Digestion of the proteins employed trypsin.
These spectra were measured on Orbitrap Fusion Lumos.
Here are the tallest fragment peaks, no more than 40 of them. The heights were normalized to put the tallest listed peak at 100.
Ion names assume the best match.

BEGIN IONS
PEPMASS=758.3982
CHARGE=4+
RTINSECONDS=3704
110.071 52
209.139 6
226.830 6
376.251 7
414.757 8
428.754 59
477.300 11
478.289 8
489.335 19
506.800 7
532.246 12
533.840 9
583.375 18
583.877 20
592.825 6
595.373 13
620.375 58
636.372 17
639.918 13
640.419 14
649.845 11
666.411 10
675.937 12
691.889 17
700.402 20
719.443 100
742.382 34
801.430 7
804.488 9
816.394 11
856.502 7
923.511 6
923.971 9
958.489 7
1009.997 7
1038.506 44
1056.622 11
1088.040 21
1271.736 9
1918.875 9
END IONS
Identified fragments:
- y6, 532.25
- y8, 742.38
- y10, 1271.74
- y10²⁺, 636.37
- y11²⁺, 700.40
- y13²⁺, 801.43
- y15²⁺, 923.97
- y17²⁺, 1010.00
- y18²⁺, 1038.51
- y19²⁺, 1088.04
- b1, 376.25
- b2, 489.34
- b3, 620.38
- b4, 719.44
- b5, 856.50
- b5²⁺, 428.75
- b6²⁺, 478.29
- b7²⁺, 506.80
- b9²⁺, 592.83
- b10²⁺, 649.85
- b13²⁺, 816.39
- y11-NH3²⁺, 691.89
- imm H, 110.07
Interpretation: [TMTpro]-ALMVHVGGDNMSDQPK[TMTpro]PLGGGGER, near certain
Elemental formula: C116[13C]14H214N34[15N]4O40S2 | Precursor mass error: -1.2 ppm | Matched intensity: 75% | Bonds covered: 14 of 23